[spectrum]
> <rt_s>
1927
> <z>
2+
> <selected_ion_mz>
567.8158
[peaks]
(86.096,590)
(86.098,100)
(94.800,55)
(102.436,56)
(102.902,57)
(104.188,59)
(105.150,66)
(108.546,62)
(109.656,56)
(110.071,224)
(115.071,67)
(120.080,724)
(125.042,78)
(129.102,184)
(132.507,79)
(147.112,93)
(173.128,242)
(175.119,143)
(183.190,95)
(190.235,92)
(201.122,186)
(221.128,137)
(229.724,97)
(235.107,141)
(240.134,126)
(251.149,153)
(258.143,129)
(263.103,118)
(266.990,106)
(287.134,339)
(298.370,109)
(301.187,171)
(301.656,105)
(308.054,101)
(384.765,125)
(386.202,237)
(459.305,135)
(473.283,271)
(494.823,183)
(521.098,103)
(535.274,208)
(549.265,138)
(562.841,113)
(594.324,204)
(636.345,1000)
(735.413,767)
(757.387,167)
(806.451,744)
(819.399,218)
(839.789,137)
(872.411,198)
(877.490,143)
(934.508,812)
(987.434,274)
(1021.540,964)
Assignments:
y1 +R	175.119
y4 +GLQ	473.283
y5 +Y	636.345
y6 +V	735.413
y7 +A	806.451
y8 +A	877.490
y9 +G	934.508
y10 +S	1021.540
b2 +IS	201.122
b3 +G	258.143
b3-H2O	240.134
a2	173.128
internal SGAA	287.134
imm(L/I)	86.096
First choice: ISGAAVYGLQR - 99%
Mods: none | Formula: C50H83N15O15 | Calculated mass: 1133.6193 Da | Error: -2.0 ppm | Explained intensity: 53%
Likely also present: FDDYGDFKK [z=2] - y1 147.112, b2 263.103, y5 594.324, y6 757.387, y7 872.411, y8 987.434

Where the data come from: The material is from Prevotella intermedia ATCC 25611 = DSM 20706. The sample: strain: ATCC 25611. Protease: trypsin. Instrument for these spectra: Orbitrap Fusion Lumos.